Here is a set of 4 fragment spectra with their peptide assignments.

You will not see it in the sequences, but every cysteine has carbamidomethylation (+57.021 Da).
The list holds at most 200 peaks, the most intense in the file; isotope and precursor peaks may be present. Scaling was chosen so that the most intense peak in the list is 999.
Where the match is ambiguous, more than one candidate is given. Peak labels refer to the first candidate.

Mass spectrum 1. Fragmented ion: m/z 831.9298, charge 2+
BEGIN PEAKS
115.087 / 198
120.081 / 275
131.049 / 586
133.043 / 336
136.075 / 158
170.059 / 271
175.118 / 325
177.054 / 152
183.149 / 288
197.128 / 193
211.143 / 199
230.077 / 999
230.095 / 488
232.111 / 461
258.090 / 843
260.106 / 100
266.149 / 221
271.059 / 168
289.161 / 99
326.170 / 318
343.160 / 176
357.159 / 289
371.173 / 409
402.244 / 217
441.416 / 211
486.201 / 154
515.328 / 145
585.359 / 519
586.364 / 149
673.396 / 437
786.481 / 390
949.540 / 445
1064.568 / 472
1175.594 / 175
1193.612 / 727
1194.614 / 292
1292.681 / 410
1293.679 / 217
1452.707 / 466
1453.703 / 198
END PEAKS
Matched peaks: y1 = 175.12 | y2 = 289.16 | y3 = 402.24 | y4 = 515.33 | y6 = 673.40 | y7 = 786.48 | y8 = 949.54 | y9 = 1064.57 | y10 = 1193.61 | y11 = 1292.68 | y12 = 1452.71 | b2 = 211.14 | b3 = 371.17 | y10-H2O = 1175.59 | a2 = 183.15 | PC-CO internal = 230.10 | CV-CO internal = 232.11 | PC internal = 258.09 | CV internal = 260.11 | PCV internal = 357.16 | PCVE internal = 486.20 | imm C(cam) = 133.04 | imm Y = 136.08 | y10 iso1 = 1194.61 | y11 iso1 = 1293.68 | y12 iso1 = 1453.70
Ranked matches:
1. LPCVEDYLSAILNR (confidence 0.99)
Mods: only the fixed ones
Molecular formula: C73H119N19O23S
Precursor mass error: +0.2 ppm
Protein's organism: Rattus norvegicus

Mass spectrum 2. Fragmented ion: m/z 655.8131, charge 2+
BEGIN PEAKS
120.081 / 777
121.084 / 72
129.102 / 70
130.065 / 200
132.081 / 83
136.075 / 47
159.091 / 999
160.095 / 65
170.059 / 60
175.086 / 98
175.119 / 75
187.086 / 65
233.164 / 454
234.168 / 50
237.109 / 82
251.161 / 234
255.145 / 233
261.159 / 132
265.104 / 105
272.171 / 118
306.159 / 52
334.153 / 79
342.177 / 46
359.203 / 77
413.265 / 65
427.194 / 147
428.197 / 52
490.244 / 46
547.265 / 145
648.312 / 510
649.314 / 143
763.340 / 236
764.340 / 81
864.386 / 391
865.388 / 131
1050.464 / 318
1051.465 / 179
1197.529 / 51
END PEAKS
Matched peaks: y1 = 175.12 | y2 = 272.17 | y3 = 359.20 | y4 = 490.24 | y5 = 547.27 | y6 = 648.31 | y7 = 763.34 | y8 = 864.39 | y9 = 1050.46 | y10 = 1197.53 | b2 = 261.16 | y2-NH3 = 255.15 | y3-NH3 = 342.18 | a2 = 233.16 | FW-CO internal = 306.16 | FW internal = 334.15 | imm F = 120.08 | imm W = 159.09 | imm F iso1 = 121.08 | imm W iso1 = 160.10 | a2 iso1 = 234.17 | y6 iso1 = 649.31 | y7 iso1 = 764.34 | y8 iso1 = 865.39 | y9 iso1 = 1051.47
Ranked matches:
1. LFWTDTGMSPR (confidence 0.99)
Mods: none
Molecular formula: C59H87N15O17S
Precursor mass error: -0.7 ppm
Protein's organism: Rattus norvegicus

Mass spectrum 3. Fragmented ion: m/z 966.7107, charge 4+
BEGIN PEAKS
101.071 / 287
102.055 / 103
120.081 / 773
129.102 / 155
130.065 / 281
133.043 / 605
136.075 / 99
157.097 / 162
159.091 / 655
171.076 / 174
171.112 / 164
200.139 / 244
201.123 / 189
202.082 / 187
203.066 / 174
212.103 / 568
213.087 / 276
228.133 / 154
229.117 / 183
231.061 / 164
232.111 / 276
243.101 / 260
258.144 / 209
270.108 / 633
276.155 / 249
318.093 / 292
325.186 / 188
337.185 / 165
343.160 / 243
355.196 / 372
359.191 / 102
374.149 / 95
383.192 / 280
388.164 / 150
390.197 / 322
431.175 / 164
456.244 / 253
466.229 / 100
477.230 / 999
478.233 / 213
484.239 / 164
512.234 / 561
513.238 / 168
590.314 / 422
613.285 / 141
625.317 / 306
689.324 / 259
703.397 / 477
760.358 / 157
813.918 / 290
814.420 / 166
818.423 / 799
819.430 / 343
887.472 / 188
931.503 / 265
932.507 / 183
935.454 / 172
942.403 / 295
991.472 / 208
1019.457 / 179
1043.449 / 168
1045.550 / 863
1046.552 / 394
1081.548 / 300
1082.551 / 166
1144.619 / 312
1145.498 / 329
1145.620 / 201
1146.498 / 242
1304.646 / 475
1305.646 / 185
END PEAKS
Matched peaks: y2 = 276.16 | y3 = 390.20 | y4 = 477.23 | y5 = 590.31 | y6 = 703.40 | y7 = 818.42 | y8 = 931.50 | y9 = 1045.55 | y10 = 1144.62 | y11 = 1304.65 | b2 = 157.10 | b7 = 689.32 | b10 = 1019.46 | y2-H2O = 258.14 | b12-H2O = 1145.50 | a2 = 129.10 | PDG internal = 270.11 | SDD internal = 318.09 | NID internal = 343.16 | GSIT internal = 359.19 | CVN internal = 374.15 | PDGL internal = 383.19 | QCV internal = 388.16 | LSDD internal = 431.18 | NIDL internal = 456.24 | PDGLE internal = 512.23 | PDGLEL internal = 625.32 | imm Q = 101.07 | imm E = 102.06 | imm C(cam) = 133.04 | imm W = 159.09 | y4 iso1 = 478.23 | PDGLE internal iso1 = 513.24 | y7 iso1 = 819.43 | y8 iso1 = 932.51 | y9 iso1 = 1046.55 | y10 iso1 = 1145.62 | b12-H2O iso1 = 1146.50 | y11 iso1 = 1305.65
Ranked matches:
1. VGSTCLASGWGSITPDGLELSDDLQCVNIDLLSNEK (confidence 0.90)
Mods: only the fixed ones
Molecular formula: C163H263N43O61S2
Precursor mass error: -2.7 ppm

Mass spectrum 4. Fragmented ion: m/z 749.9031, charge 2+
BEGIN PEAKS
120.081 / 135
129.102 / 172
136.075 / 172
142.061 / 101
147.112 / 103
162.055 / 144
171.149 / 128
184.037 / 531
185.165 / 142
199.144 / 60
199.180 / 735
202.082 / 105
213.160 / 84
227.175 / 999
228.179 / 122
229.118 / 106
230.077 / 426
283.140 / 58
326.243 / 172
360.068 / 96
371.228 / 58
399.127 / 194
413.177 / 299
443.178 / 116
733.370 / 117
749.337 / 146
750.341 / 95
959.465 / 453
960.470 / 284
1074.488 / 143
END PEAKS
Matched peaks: y1 = 147.11 | y6 = 733.37 | y8 = 959.47 | y9 = 1074.49 | b2 = 227.18 | b3 = 326.24 | y1-H2O = 129.10 | y3-NH3 = 371.23 | a2 = 199.18 | VV-CO internal = 171.15 | LV-CO internal = 185.17 | VV internal = 199.14 | LV internal = 213.16 | DPET internal = 443.18 | b2 iso1 = 228.18 | y8 iso1 = 960.47
Ranked matches:
1. LLVVDPETDEQLK (confidence 0.99)
Mods: none
Molecular formula: C66H111N15O24
Precursor mass error: -0.7 ppm
Protein's organism: Rattus norvegicus

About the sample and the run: Sample from Rattus norvegicus. enzyme=trypsin.